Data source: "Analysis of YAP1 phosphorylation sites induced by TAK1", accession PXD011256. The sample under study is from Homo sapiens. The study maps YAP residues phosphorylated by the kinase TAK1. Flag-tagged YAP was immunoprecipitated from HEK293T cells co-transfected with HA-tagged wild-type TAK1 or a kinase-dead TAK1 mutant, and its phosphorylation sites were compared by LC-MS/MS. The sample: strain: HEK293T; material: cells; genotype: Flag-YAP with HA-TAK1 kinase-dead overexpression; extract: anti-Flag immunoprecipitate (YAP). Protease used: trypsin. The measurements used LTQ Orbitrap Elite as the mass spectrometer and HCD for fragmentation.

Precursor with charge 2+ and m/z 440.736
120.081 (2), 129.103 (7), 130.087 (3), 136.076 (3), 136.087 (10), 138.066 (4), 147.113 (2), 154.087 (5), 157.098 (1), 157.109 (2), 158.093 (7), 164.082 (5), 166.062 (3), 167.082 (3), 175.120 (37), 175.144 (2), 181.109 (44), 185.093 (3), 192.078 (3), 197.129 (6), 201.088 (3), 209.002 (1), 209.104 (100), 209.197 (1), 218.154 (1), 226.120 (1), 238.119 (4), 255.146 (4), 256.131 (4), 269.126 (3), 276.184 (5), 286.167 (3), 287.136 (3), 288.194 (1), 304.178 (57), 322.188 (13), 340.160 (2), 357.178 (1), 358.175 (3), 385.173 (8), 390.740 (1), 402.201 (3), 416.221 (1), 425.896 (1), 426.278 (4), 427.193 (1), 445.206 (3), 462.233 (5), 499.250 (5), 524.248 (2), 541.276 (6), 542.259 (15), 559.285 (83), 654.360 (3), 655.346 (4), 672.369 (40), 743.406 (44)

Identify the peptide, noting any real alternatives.
HAIPSAER [almost certain]

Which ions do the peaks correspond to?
{"157.098": "internal PS-CO", "157.109": "y1-H2O", "158.093": "y1-NH3", "167.082": "internal PS-H2O", "175.120": "y1", "181.109": "a2", "185.093": "internal PS", "201.088": "internal AE", "209.104": "b2", "238.119": "internal PSA-H2O", "256.131": "internal PSA", "287.136": "y2-NH3", "304.178": "b3-H2O", "322.188": "b3", "358.175": "y3-NH3", "385.173": "internal PSAE", "445.206": "y4-NH3", "462.233": "y4", "541.276": "y5-H2O", "542.259": "y5-NH3", "559.285": "y5", "654.360": "y6-H2O", "655.346": "y6-NH3", "672.369": "y6", "743.406": "y7"}

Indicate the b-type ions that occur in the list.
b2 and b3.